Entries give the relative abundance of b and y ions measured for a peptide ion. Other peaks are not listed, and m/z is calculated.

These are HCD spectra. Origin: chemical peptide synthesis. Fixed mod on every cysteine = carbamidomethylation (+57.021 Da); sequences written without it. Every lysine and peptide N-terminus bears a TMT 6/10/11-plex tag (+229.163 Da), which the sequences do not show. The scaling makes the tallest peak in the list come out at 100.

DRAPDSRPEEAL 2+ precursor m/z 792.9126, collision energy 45
(801.410, 100) [y7],
(345.197, 47) [b1],
(501.298, 34) [b2],
(558.277, 19) [y5],
(132.102, 18) [y1],
(514.278, 12) [b7++],
(620.818, 11) [y11++],
(203.139, 10) [y2],
(572.335, 8) [b3],
(1013.490, 8) [y9],
(1084.527, 8) [y10],
(691.847, 7) [b10++],
(871.447, 7) [b6],
(714.378, 5) [y6],
(727.365, 5) [b11++],
(332.182, 3) [y3],
(436.227, 2) [b6++],
(562.804, 2) [b8++],
(916.437, 2) [y8]

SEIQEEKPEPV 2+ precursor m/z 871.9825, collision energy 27
(764.917, 100) [b9++],
(651.869, 42) [b7++],
(215.139, 11) [y2],
(798.492, 10) [y5],
(446.245, 8) [b2],
(945.473, 8) [b6],
(441.234, 7) [y4],
(559.329, 6) [b3],
(813.443, 6) [b10++],
(816.430, 6) [b5],
(1302.731, 6) [b7],
(927.535, 5) [y6],
(687.387, 4) [b4],
(700.395, 4) [b8++],
(317.202, 3) [b1],
(1056.578, 3) [y7],
(1184.636, 3) [y8],
(1297.720, 3) [y9]

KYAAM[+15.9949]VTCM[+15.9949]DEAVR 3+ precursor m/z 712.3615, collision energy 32
(474.267, 100) [y4],
(411.268, 86) [b3++],
(446.786, 86) [b4++],
(520.304, 86) [b5++],
(175.119, 71) [y1],
(569.838, 57) [b6++],
(345.224, 43) [y3],
(620.362, 43) [b7++],
(294.218, 29) [b1++],
(375.749, 29) [b2++],
(831.409, 29) [b10++],
(997.408, 29) [y8],
(896.360, 14) [y7]

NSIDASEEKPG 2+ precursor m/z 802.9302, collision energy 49
(344.213, 100) [b1],
(431.245, 94) [b2],
(659.356, 93) [b4],
(544.329, 18) [b3],
(173.092, 16) [y2],
(730.393, 16) [b5],
(817.425, 15) [b6],
(530.350, 10) [y3],
(946.468, 10) [b7],
(1075.510, 4) [b8],
(875.467, 1) [y6]

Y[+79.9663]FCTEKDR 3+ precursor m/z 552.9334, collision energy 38
(175.119, 100) [y1],
(741.841, 72) [b7++],
(473.200, 21) [b1],
(324.206, 19) [y3++],
(620.268, 19) [b2],
(592.800, 12) [y7++],
(684.327, 11) [b6++],
(388.727, 10) [y4++],
(439.251, 10) [y5++],
(290.146, 6) [y2],
(780.299, 6) [b3],
(519.266, 5) [y6++],
(1010.389, 4) [b5],
(881.347, 2) [b4]

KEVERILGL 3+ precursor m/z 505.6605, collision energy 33
(358.739, 100) [b2++],
(189.123, 88) [y2],
(472.794, 76) [b4++],
(132.102, 42) [y1],
(294.218, 39) [b1++],
(408.273, 39) [b3++],
(799.504, 33) [y7],
(928.546, 24) [y8],
(302.207, 21) [y3],
(571.393, 21) [y5],
(700.435, 21) [y6],
(550.845, 12) [b5++]

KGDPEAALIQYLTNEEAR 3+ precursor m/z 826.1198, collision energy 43
(380.242, 100) [b3++],
(564.327, 34) [b7++],
(528.808, 32) [b6++],
(493.290, 31) [b5++],
(759.477, 15) [b3],
(246.156, 11) [y2],
(175.119, 10) [y1],
(620.869, 10) [b8++],
(719.332, 6) [y6],
(995.479, 6) [y8],
(1123.538, 6) [y9],
(832.416, 5) [y7],
(375.199, 4) [y3],
(587.428, 3) [b1],
(618.284, 3) [y5],
(1056.609, 3) [b6],
(1127.646, 3) [b7],
(1236.622, 3) [y10],
(504.241, 2) [y4],
(677.411, 2) [b9++],
(985.572, 2) [b5],
(322.728, 1) [b2++],
(428.768, 1) [b4++],
(741.440, 1) [b10++],
(1240.730, 1) [b8],
(1349.706, 1) [y11],
(1717.875, 1) [y15]

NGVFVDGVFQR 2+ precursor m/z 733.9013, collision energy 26
(606.336, 100) [y5],
(861.467, 78) [b6],
(175.119, 11) [y1],
(500.303, 11) [b3],
(967.500, 11) [y8],
(1017.557, 11) [b8]

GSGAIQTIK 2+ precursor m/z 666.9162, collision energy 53
(502.282, 100) [b4],
(431.245, 83) [b3],
(376.276, 34) [y1],
(374.224, 32) [b2],
(287.192, 31) [b1],
(615.366, 19) [b5],
(743.425, 10) [b6],
(489.360, 7) [y2],
(590.407, 4) [y3],
(718.466, 1) [y4]